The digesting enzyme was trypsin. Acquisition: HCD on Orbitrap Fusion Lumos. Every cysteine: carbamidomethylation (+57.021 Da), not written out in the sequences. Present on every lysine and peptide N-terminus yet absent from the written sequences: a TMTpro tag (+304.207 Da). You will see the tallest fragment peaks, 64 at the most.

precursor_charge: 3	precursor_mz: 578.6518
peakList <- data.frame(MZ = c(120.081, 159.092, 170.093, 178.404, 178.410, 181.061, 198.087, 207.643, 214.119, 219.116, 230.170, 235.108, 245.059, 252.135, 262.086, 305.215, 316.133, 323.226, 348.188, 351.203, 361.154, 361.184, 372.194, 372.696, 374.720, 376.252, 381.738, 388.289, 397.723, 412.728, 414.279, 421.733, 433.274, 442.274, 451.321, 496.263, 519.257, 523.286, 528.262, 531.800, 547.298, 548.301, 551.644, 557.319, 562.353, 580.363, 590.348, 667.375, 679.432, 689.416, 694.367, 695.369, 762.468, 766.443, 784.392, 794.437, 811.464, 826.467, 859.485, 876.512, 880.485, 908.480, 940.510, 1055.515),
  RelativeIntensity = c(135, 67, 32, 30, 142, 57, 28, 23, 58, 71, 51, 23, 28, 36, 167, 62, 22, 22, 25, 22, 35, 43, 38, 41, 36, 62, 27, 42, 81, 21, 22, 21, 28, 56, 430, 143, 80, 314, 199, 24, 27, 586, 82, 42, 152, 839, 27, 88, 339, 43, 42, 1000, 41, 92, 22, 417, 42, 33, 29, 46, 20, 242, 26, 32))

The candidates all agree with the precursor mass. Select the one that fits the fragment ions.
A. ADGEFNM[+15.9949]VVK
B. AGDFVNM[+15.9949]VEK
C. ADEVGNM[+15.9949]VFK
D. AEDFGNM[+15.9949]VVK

B, peptide AGDFVNM[+15.9949]VEK.

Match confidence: 0.99
Fragment assignments: 120.081 (imm F), 214.119 (internal-VN), 262.086 (internal-NM[+15.9949]), 305.215 (whole tag), 361.154 (internal-VNM[+15.9949]), 376.252 (b1), 433.274 (b2), 451.321 (y1), 548.301 (b3), 557.319 (precursor-CH4SO^3+), 562.353 (y2-H2O), 580.363 (y2), 667.375 (a4), 679.432 (y3), 695.369 (b4), 762.468 (y4-CH4SO), 766.443 (a5), 794.437 (b5), 826.467 (y4), 876.512 (y5-CH4SO), 880.485 (a6), 908.480 (b6), 940.510 (y5), 1055.515 (b7)